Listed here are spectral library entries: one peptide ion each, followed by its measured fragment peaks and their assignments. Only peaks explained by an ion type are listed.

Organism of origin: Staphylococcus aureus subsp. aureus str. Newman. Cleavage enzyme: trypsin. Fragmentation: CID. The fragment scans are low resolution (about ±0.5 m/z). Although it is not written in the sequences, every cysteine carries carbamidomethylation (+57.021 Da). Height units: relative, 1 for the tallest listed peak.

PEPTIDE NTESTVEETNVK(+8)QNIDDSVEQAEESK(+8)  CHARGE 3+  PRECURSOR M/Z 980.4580
571.24 ... 0.12 = y_5
614.33 ... 0.13 = b_6-H2O
699.46 ... 0.12 = y_6
828.46 ... 0.48 = y_7
829.42 ... 0.10 = y_7 13C
839.70 ... 0.26 = b_15-H2O(2+)
848.57 ... 0.31 = b_15(2+)
868.63 ... 0.75 = y_15(2+)
872.47 ... 0.09 = b_8-H2O
918.13 ... 0.16 = y_16(2+)
927.58 ... 0.09 = y_8
963.30 ... 0.54 = b_17(2+)
1014.56 ... 0.15 = y_9
1015.69 ... 0.10 = y_9 13C
1025.47 ... 0.18 = y_18(2+)
1047.73 ... 0.18 = b_19-H2O(2+)
1090.10 ... 0.27 = y_19(2+)
1121.43 ... 0.09 = b_20(2+)
1129.67 ... 0.12 = y_10
1154.60 ... 1.00 = y_20(2+)
1204.08 ... 0.42 = y_21(2+)
1244.60 ... 0.62 = y_11
1245.74 ... 0.20 = y_11 13C
1255.01 ... 0.56 = y_22(2+)
1285.45 ... 0.16 = b_23(2+)
1298.41 ... 0.90 = y_23(2+)
1362.93 ... 0.64 = y_24(2+)
Conf.: 99%

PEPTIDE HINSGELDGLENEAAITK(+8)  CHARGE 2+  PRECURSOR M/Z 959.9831
347.17 ... 0.05 = b_3-H2O
440.33 ... 0.05 = y_4
452.20 ... 0.05 = b_4
511.42 ... 0.05 = y_5
610.39 ... 0.05 = a_6
638.36 ... 0.16 = b_6
640.43 ... 0.05 = y_6
704.97 ... 0.16 = b_13(2+)
740.48 ... 0.06 = b_14(2+)
751.39 ... 0.21 = b_7
754.55 ... 0.15 = y_7
775.88 ... 0.06 = b_15(2+)
849.54 ... 0.09 = b_8-NH3
866.44 ... 0.92 = b_8
867.44 ... 0.08 = b_8 13C
883.59 ... 0.22 = y_8
891.56 ... 0.05 = y_17(2+)
923.49 ... 0.09 = b_9
1036.55 ... 0.26 = b_10
1053.63 ... 0.98 = y_10
1054.61 ... 0.16 = y_10 13C
1165.67 ... 0.18 = b_11
1166.66 ... 0.05 = b_11 13C
1168.66 ... 0.32 = y_11
1279.76 ... 0.08 = b_12
1280.87 ... 0.08 = b_12 13C
1281.77 ... 0.30 = y_12
1408.75 ... 0.14 = b_13
1410.81 ... 0.08 = y_13
1467.91 ... 0.17 = y_14
1479.79 ... 0.19 = b_14
1480.81 ... 0.06 = b_14 13C
1550.74 ... 0.29 = b_15
1551.71 ... 0.07 = b_15 13C
1554.87 ... 0.20 = y_15
1650.95 ... 0.08 = y_16-H2O
1663.82 ... 0.24 = b_16
1664.78 ... 0.07 = b_16 13C
1668.81 ... 1.00 = y_16
1669.90 ... 0.16 = y_16 13C
Conf.: 99%

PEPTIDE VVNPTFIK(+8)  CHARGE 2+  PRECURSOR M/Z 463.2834
171.13 ... 0.13 = a_2
199.10 ... 0.16 = b_2
313.24 ... 0.09 = b_3
364.24 ... 0.11 = y_6(2+)
453.89 ... 0.36 = prec-H2O(2+)
613.48 ... 0.26 = y_5
727.55 ... 1.00 = y_6
771.63 ... 0.03 = b_7
826.69 ... 0.03 = y_7
Conf.: 99%

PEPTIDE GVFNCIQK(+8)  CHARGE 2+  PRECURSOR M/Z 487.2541
155.09 ... 0.05 = y_1
157.11 ... 0.03 = b_2
266.26 ... 0.03 = y_2-NH3
283.17 ... 0.04 = y_2
304.08 ... 0.04 = b_3
409.21 ... 1.00 = y_6(2+)
418.18 ... 0.02 = b_4
478.10 ... 0.19 = prec-H2O(2+)
556.39 ... 0.07 = y_4
670.45 ... 0.26 = y_5
674.29 ... 0.06 = b_6-NH3
691.34 ... 0.04 = b_6
800.47 ... 0.04 = y_6-NH3
801.58 ... 0.01 = y_6-NH3 13C
817.53 ... 0.46 = y_6
819.39 ... 0.21 = b_7
820.38 ... 0.02 = b_7 13C
Conf.: 99%

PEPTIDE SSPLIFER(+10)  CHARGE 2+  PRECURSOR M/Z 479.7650
175.10 ... 0.02 = b_2
385.29 ... 0.02 = b_4
392.72 ... 1.00 = y_6(2+)
461.32 ... 0.12 = y_3
462.36 ... 0.02 = y_3 13C
470.50 ... 0.77 = prec-H2O(2+)
498.31 ... 0.03 = b_5
574.39 ... 0.05 = y_4
784.57 ... 0.11 = y_6
Conf.: 99%